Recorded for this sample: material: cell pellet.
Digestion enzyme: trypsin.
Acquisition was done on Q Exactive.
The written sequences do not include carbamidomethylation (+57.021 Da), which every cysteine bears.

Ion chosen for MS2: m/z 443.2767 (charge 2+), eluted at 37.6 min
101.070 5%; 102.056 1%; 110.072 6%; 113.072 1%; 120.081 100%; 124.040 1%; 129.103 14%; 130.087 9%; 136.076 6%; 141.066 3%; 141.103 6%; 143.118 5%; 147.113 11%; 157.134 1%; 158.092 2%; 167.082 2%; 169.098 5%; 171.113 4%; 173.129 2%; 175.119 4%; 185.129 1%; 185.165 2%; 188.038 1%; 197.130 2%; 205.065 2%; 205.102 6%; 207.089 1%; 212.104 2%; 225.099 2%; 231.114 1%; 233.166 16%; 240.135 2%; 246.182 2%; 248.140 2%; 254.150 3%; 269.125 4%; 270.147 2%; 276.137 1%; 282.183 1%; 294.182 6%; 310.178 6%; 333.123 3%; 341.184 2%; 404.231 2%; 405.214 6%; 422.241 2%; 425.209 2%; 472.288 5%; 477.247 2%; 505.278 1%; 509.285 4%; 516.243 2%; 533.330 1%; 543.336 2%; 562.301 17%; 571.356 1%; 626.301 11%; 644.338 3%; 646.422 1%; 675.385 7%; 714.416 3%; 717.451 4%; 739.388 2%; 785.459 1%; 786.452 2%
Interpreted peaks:
* 129.10 = y1-H2O
* 130.09 = y1-NH3
* 141.10 = a2
* 147.11 = y1
* 169.10 = b2
* 240.14 = b3
* 246.18 = y2
* 422.24 = b5-H2O
* 533.33 = y5
* 717.45 = y7
Ranked matches:
- APALSSIVK, 0.90
Mods: none
Molecular formula: C40H72N10O12
Monoisotopic mass: 884.5331 Da
Explained intensity: 16%
Cleavages seen: 5 of 8
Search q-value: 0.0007
Neutral mass: 884.539 Da
Order not fixed by the main ion series: A1-P2, S5-I7